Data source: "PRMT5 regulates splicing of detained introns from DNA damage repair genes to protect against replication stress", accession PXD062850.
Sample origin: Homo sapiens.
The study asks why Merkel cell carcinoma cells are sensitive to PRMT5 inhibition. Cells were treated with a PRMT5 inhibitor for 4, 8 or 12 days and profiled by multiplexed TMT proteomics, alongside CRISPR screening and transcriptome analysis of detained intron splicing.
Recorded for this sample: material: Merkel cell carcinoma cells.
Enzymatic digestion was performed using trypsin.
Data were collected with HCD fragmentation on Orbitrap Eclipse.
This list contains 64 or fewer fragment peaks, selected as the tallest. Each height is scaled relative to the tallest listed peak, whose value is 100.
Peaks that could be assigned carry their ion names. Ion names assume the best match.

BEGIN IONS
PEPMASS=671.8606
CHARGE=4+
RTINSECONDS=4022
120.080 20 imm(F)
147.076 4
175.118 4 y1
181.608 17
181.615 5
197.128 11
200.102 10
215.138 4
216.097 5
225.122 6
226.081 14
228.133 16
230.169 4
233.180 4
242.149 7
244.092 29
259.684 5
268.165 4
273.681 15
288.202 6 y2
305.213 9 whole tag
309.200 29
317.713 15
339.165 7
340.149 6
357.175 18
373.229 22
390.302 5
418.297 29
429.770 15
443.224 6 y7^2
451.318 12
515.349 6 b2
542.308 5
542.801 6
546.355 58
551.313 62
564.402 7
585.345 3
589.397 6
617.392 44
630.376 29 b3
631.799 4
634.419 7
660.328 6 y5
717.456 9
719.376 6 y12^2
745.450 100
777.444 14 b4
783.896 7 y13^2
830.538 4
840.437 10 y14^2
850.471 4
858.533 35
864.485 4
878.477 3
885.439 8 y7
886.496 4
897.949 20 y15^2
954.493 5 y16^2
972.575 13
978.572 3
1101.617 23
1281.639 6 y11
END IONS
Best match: (tmtpro)-PLDFLDLERPPTTPQNEEIR
Est. probability: 99%
Mods: a TMTpro tag on the N-terminus | Calculated mass: 2683.4142 Da | Precursor mass error: -0.3 ppm | Matched intensity: 18% | Bonds covered: 12 of 19 | Source protein: Mitochondrial fission factor (MFF, Q9GZY8) | Location: 126-145 | Species: Homo sapiens